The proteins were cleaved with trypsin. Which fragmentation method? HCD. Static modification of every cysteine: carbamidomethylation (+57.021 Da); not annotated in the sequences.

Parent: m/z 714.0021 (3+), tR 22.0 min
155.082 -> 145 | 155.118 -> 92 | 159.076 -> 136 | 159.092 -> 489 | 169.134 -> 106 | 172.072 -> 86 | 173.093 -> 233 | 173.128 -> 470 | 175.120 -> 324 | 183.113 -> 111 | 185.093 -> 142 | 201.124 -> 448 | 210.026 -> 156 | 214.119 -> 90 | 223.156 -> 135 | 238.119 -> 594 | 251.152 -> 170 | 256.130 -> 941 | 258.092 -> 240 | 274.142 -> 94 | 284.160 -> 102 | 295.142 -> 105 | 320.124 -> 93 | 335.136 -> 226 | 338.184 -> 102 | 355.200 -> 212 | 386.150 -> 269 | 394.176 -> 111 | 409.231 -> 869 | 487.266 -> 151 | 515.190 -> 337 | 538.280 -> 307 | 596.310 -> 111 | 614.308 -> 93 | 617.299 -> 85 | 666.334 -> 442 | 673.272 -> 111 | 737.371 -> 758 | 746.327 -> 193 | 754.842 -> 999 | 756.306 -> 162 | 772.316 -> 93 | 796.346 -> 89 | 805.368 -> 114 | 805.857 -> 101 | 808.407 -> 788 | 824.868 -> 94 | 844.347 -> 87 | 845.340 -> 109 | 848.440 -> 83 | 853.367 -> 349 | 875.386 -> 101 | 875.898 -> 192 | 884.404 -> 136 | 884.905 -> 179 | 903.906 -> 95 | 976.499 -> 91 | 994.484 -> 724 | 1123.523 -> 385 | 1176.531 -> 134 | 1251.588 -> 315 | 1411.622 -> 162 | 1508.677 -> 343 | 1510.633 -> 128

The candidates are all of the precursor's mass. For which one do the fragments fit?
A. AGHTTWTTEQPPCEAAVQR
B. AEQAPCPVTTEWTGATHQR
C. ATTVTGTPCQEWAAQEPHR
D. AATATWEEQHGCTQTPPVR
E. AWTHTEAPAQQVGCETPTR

ATTVTGTPCQEWAAQEPHR, option C. For the b and y ions, the match counts are 1 for A, 1 for B, 16 for C, 1 for D and 2 for E.

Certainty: very strong, 99%
Fragment assignments: y12++ (754.842), b3-H2O (256.130), y3 (409.231), y7 (808.407), y6 (737.371), y8 (994.484), Imm-W (159.092), internal TV-CO (173.128), internal TV (201.124), y5 (666.334), y9 (1123.523), y12 (1508.677), y1 (175.120), y10 (1251.588), y4 (538.280), internal PCQ (386.150), internal PC (258.092), b2 (173.093), b4-H2O (355.200), y12-NH3++ (746.327), y15-NH3++ (875.898), y15++ isotope (884.905), y11 (1411.622), b2-H2O (155.082), internal TG (159.076), y15++ (884.404), y13++ (805.368), internal TV-H2O (183.113), y15-H2O++ (875.386), y14-H2O++ (824.868), b3 (274.142), internal PCQEWA (772.316), b7-H2O (614.308), y13-H2O++ (796.346), y10-H2O++ (617.299)